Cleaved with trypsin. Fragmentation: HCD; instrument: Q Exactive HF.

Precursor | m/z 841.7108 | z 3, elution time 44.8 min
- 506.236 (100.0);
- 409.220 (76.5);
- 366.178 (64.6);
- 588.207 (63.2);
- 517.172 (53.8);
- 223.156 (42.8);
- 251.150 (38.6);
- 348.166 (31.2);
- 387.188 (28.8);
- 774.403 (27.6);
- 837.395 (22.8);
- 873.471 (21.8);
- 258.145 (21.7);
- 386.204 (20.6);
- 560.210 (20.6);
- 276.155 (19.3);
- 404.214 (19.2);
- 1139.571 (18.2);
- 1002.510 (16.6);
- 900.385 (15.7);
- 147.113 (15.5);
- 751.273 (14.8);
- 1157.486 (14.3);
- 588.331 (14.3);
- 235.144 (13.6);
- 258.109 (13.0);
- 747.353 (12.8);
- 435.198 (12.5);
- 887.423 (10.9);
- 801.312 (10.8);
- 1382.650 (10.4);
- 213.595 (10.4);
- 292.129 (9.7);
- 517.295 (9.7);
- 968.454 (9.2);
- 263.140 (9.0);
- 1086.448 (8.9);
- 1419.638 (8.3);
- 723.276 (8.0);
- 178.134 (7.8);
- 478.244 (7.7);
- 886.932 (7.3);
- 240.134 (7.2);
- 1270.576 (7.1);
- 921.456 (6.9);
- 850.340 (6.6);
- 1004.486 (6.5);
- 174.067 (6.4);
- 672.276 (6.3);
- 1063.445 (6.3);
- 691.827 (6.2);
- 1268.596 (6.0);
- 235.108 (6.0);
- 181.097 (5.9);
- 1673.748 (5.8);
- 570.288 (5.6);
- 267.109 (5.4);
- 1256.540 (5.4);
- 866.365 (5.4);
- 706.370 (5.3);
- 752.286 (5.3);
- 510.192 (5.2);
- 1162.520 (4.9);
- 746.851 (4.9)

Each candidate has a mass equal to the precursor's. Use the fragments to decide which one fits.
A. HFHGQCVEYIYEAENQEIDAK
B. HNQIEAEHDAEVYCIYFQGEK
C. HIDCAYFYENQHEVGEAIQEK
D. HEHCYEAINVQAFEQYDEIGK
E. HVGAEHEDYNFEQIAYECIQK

HIDCAYFYENQHEVGEAIQEK, candidate C.

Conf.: very strong, 99%
Annotation:
y1 147.113
a2 223.156
internal AY 235.108
b2 251.150
internal QE 258.109
y2-H2O 258.145
internal HE 267.109
y2 276.155
b3-H2O 348.166
b3 366.178
y3-H2O 386.204
y3-NH3 387.188
y3 404.214
y4 517.295
y10²⁺ 570.288
y5 588.331
y13-H2O²⁺ 746.851
y13-NH3²⁺ 747.353
y7 774.403
y14²⁺ 837.395
b14-H2O²⁺ 866.365
y8 873.471
y9 1002.510
y10 1139.571